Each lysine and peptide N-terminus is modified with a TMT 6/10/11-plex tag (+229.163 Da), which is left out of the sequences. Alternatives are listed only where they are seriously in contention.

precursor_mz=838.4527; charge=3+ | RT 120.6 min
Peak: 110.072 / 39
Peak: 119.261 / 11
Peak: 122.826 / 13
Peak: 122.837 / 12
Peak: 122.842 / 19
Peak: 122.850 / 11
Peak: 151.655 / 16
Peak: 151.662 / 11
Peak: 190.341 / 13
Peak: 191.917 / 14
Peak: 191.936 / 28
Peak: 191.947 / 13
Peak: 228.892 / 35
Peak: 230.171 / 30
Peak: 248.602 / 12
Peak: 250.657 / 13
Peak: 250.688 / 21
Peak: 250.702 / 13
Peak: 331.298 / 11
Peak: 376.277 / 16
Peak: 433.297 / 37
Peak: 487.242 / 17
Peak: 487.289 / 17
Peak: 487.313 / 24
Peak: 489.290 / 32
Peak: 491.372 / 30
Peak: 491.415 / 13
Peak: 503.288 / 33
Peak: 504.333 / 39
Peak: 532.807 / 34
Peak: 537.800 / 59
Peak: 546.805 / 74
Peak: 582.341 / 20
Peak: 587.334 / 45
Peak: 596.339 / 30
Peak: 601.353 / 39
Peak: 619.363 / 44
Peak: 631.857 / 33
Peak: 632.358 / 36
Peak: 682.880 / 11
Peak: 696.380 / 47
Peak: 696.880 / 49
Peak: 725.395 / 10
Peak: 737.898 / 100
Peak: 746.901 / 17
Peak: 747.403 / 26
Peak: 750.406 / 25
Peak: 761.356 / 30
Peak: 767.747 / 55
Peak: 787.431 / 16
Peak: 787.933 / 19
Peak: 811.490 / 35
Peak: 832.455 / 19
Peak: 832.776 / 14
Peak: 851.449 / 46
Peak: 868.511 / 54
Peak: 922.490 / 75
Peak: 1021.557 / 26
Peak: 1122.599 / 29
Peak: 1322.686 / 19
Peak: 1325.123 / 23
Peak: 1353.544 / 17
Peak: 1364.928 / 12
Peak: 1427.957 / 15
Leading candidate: GTVNPLGHSVAETVATMDAGK (almost certain)
Modified residues: only the fixed ones | Backbone bonds with an ion: 17 of 20
Annotated peaks: 376.277: y1 +K, 433.297: y2 +G, 504.333: y3 +A, 619.363: y4 +D, 750.406: y5 +M, 851.449: y6 +T, 922.490: y7 +A, 1021.557: y8 +V, 1122.599: y9 +T, 1322.686: y11 +AE, 487.313: b3 +GTV, 601.353: b4 +N, 811.490: b6 +PL, 868.511: b7 +G, 503.288: b8++ +H, 546.805: b9++ +S, 596.339: b10++ +V, 631.857: b11++ +A, 696.380: b12++ +E, 746.901: b13++ +T, 537.800: b9-H2O++, 587.334: b10-H2O++, 737.898: b13-H2O++, 787.431: b14-H2O++, 832.455: parent-H2O+++, 832.776: parent-NH3+++, 110.072: H immonium, 230.171: tag ion, 632.358: b11++ iso1, 696.880: b12++ iso1, 747.403: b13++ iso1, 787.933: b14-H2O++ iso1

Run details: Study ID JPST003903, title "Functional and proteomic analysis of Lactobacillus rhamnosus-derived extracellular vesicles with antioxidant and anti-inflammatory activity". Origin (species): Lacticaseibacillus rhamnosus. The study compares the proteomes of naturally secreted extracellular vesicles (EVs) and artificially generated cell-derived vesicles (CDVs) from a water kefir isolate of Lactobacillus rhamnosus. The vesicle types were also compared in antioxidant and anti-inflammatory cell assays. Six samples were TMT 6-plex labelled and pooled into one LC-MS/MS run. The sample: strain: BS-Pro-8 (KCTC 15876BP); material: bacterial vesicles (extracellular vesicles and cell-derived vesicles, pooled); method: TMT 6-plex, nano-LC C18, Orbitrap Exploris 480; tmt channels: extracellular vesicles and cell-derived vesicles. Cleaved with trypsin. Precursor fragmentation: HCD.